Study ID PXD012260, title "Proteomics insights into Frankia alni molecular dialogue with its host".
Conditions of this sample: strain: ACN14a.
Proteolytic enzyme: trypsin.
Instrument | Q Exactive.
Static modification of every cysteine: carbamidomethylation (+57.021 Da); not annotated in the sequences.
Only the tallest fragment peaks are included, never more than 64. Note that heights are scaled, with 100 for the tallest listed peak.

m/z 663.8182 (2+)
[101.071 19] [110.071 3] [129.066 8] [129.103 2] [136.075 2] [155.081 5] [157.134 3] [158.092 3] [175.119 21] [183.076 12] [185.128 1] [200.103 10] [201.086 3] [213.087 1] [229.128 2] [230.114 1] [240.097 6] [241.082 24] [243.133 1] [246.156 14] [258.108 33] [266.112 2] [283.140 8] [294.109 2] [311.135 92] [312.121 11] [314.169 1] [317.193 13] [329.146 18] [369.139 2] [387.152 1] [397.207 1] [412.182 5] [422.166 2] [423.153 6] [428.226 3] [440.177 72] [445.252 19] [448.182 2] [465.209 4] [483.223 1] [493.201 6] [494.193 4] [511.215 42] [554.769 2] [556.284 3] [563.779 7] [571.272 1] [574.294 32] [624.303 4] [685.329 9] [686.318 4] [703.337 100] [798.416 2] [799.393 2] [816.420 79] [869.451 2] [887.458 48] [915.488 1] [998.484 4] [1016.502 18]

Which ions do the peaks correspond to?
101.071 -> immonium Q | 155.081 -> a2 | 157.134 -> internal AI-CO | 158.092 -> y1-NH3 | 175.119 -> y1 | 183.076 -> b2 | 185.128 -> internal AI | 200.103 -> internal AQ | 201.086 -> internal EA | 229.128 -> y2-NH3 | 230.114 -> internal QE-CO | 240.097 -> internal QE-H2O | 243.133 -> internal IE | 246.156 -> y2 | 258.108 -> internal QE | 283.140 -> a3 | 294.109 -> b3-NH3 | 311.135 -> b3 | 314.169 -> internal EAI | 317.193 -> y3 | 329.146 -> internal AQE | 369.139 -> internal EEQ-H2O | 387.152 -> internal EEQ | 412.182 -> a4 | 422.166 -> b4-H2O | 423.153 -> b4-NH3 | 428.226 -> y4-NH3 | 440.177 -> b4 | 445.252 -> y4 | 483.223 -> a5 | 493.201 -> b5-H2O | 494.193 -> b5-NH3 | 511.215 -> b5 | 556.284 -> y5-H2O | 563.779 -> y10-H2O++ | 574.294 -> y5 | 624.303 -> b6 | 685.329 -> y6-H2O | 703.337 -> y6 | 798.416 -> y7-H2O | 799.393 -> y7-NH3 | 816.420 -> y7 | 869.451 -> y8-H2O | 887.458 -> y8 | 998.484 -> y9-H2O | 1016.502 -> y9

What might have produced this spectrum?
[Gln->pyro-Glu]-QAQEAIEEQAAR
Estimated confidence: 0.99

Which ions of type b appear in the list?
b2, b3, b4, b5 and b6.

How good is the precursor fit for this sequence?
By calculation the m/z is 663.8179, which means an error of +0.5 ppm.

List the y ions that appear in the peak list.
y1, y2, y3, y4, y5, y6, y7, y8 and y9.

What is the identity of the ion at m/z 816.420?
The identity of the m/z 816.420 peak is y7: the last 7 residues (IEEQAAR), charge 1+.